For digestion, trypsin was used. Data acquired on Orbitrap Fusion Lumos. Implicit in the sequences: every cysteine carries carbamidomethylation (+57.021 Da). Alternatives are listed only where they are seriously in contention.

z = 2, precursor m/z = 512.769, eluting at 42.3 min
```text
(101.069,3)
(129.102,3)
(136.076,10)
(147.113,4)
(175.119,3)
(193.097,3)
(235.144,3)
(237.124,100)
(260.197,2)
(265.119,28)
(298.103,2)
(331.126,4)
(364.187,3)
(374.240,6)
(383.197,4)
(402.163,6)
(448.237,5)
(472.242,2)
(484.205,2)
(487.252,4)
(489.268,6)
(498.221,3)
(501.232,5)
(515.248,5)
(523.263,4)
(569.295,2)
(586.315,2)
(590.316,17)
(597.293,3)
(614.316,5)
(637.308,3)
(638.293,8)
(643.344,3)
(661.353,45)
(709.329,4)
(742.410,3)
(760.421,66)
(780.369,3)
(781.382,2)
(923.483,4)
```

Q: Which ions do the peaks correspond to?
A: y1 147.113, y2 260.197, y3 374.240, y4 489.268, y5 590.316, y6 661.353, y7 760.421, y8 923.483, b2 265.119, b3 364.187, y1-H2O 129.102, y4-NH3 472.242, y6-H2O 643.344, y7-H2O 742.410, a2 237.124, TDN internal 331.126, ATDN internal 402.163, imm(Y) 136.076

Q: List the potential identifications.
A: TYVATDNIK (near certain)

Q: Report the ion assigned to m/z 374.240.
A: The signal at m/z 374.240 corresponds to y3, namely the last 3 residues (NIK), charge 1+.

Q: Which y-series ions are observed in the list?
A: y1, y2, y3, y4, y5, y6, y7 and y8.

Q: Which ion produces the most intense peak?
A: Peak at m/z 237.124, assigned a2: the first 2 residues (TY), charge 1+, minus CO.